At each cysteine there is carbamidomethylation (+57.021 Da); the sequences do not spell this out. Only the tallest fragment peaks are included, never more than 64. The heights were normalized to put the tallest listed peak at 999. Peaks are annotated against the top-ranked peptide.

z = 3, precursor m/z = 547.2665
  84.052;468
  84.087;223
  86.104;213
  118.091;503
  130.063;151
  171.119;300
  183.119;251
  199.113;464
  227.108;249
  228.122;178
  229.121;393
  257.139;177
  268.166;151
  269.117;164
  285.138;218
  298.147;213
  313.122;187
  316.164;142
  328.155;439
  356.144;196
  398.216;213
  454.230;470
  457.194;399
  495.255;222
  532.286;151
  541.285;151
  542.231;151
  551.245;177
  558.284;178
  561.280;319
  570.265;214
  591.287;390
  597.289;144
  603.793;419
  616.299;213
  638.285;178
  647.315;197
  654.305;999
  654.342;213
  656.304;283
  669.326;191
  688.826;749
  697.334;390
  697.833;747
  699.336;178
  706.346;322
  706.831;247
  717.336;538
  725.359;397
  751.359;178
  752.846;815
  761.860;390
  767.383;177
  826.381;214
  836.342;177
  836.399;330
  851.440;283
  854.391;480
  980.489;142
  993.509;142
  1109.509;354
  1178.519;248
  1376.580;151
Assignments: 328.155 b3 +TPE | 457.194 b4 +E | 570.265 b5 +L | 717.336 b6 +F | 854.391 b7 +H | 561.280 b10 2+ +PLG | 654.305 b12 2+ +AD | 697.833 b13 2+ +S | 761.860 b14 2+ +Q | 229.121 y2-NH3 | 699.336 b6-H2O | 836.399 b7-H2O | 688.826 b13-H2O 2+ | 752.846 b14-H2O 2+ | 268.166 internal PLG | 356.144 internal PEE | 398.216 internal LFH | 454.230 internal PLGAD | 616.299 internal PEELF
First choice: TPEELFHPLGADSQV (confidence 0.98)
Theoretical neutral mass: 1638.7890 Da
Explained intensity: 44%
Bonds covered: 9 of 14
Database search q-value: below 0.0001
Precursor neutral mass: 1638.778 Da

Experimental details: The sample comes from Homo sapiens. Proteolysis: trypsin. Instrument of acquisition: TripleTOF 5600.